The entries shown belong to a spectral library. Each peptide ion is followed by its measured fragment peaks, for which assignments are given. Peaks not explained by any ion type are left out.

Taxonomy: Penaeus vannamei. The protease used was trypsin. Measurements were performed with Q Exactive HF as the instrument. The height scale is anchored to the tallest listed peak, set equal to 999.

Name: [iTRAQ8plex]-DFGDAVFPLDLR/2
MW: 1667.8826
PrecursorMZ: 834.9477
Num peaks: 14
158.093 52 y1-NH3
175.119 351 y1
271.176 56 y2-NH3
288.202 999 y2
326.172 88 internal PLD
420.237 391 b1
596.340 52 a3
613.370 64 y5
739.354 160 b4
810.391 108 b5
909.459 146 b6
930.544 150 y8
1056.531 73 b7
1249.658 95 y11
Assignment confidence: 0.99

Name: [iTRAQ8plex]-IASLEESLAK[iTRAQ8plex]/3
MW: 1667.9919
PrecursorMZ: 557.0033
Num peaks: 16
102.055 302 immonium E
418.294 453 b1
451.315 999 y1
489.332 279 b2
522.353 918 y2
548.372 131 a3
576.365 313 b3
635.433 114 y3
671.435 133 b4-H2O
689.448 280 b4
722.471 91 y4
818.491 299 b5
833.504 205 y5-H2O
947.533 126 b6
1016.557 301 b7-H2O
1034.568 121 b7
Assignment confidence: 0.99

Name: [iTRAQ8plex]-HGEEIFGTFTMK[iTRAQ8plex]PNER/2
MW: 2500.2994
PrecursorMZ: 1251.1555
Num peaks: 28
110.071 90 immonium H
175.119 379 y1
305.210 298 intact tag
414.274 591 a1
442.268 999 b1
498.227 112 y4-NH3
499.293 220 b2
515.256 720 y4
600.335 107 a3
628.331 369 b3
757.374 579 b4
842.463 109 a5
870.457 283 b5
947.554 161 y5
1017.521 134 b6
1078.587 130 y6
1157.575 48 b8-H2O
1179.645 143 y7
1242.154 181 precursor-H2O(2+)
1322.667 47 b9
1326.701 118 y8
1484.780 205 y10
1485.778 213 y10 iso1
1631.855 262 y11
1744.939 126 y12
1873.987 122 y13
1987.044 51 b12
2060.042 207 y15
Assignment confidence: 0.99

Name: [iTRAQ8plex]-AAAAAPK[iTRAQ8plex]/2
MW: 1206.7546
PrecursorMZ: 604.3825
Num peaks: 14
305.209 517 intact tag
348.254 85 a1
376.247 731 b1
419.290 87 a2
447.285 395 b2
451.315 283 y1
518.323 375 b3
548.369 999 y2
589.360 484 b4
619.404 116 y3
660.398 656 b5
690.444 137 y4
761.477 142 y5
832.517 246 y6
Assignment confidence: 0.99

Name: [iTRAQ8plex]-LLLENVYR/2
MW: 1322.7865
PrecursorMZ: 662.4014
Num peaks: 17
136.076 275 immonium Y
158.092 136 y1-NH3
175.119 745 y1
321.155 201 y2-NH3
338.181 83 y2
390.298 175 a1
418.293 999 b1
531.379 277 b2
534.269 80 y4-NH3
551.290 359 y4
644.460 140 b3
680.332 158 y5
773.514 141 b4
793.416 413 y6
887.552 227 b5
906.502 783 y7
986.609 91 b6
Assignment confidence: 0.99

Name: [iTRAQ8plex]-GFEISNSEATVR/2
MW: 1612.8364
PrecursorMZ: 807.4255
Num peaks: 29
158.092 101 y1-NH3
173.128 83 internal IS-CO
175.119 971 y1
201.123 153 internal IS
257.161 162 y2-NH3
305.211 184 intact tag
358.208 96 y3-NH3
362.232 999 b1
446.272 732 y4
481.306 456 a2
509.301 497 b2
575.314 93 y5
610.348 128 a3
638.344 911 b3
662.349 111 y6
751.427 411 b4
776.389 193 y7
798.424 341 precursor-H2O(2+)
798.919 451 precursor-NH3(2+)
838.460 142 b5
863.421 600 y8
952.498 153 b6
976.508 703 y9
1039.532 81 b7
1105.549 514 y10
1168.572 195 b8
1252.614 450 y11
1323.651 92 b10-NH3
1340.674 90 b10
Assignment confidence: 0.99